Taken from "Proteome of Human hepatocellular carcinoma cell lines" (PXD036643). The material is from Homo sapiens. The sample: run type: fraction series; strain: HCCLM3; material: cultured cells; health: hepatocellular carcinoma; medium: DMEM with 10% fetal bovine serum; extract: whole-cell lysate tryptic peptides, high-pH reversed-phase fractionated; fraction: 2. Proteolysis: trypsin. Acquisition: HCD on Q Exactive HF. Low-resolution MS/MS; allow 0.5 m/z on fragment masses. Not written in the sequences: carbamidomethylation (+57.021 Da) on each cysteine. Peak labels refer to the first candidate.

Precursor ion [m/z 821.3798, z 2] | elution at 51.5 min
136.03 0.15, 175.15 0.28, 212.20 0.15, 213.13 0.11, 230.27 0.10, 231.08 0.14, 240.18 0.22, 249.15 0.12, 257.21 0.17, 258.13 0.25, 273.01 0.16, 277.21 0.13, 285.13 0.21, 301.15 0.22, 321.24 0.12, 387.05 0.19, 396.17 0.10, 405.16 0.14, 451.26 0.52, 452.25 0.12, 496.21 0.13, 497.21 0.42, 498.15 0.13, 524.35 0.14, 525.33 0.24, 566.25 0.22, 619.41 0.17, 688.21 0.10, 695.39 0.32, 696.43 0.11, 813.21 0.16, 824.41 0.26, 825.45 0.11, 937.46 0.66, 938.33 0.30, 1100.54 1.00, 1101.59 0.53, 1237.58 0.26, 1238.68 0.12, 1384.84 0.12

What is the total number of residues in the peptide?
Number of residues: 12.

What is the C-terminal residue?
Arginine (R).

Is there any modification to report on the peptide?
No, none to report.

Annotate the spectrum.
175.15 y1 +R, 451.26 y3 +LY, 566.25 y4 +D, 695.39 y5 +E, 824.41 y6 +E, 937.46 y7 +I, 1100.54 y8 +Y, 1237.58 y9 +H, 619.41 y9++, 1384.84 y10 +F, 258.13 b2 +QE, 405.16 b3 +F, 321.24 y2-NH3, 240.18 b2-H2O, 387.05 b3-H2O, 524.35 b4-H2O, 525.33 b4-NH3, 688.21 b5-NH3, 230.27 a2, 136.03 Y immonium, 452.25 y3 M+1, 696.43 y5 M+1, 825.45 y6 M+1, 938.33 y7 M+1, 1101.59 y8 M+1, 1238.68 y9 M+1

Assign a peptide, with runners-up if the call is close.
QEFHYIEEDLYR
Chance of being right: 0.99

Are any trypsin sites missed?
Missed cleavages: none.

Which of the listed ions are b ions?
b2 and b3.

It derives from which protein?
Golgin subfamily A member 5 (GOLGA5, Q8TBA6), residues 540 to 551.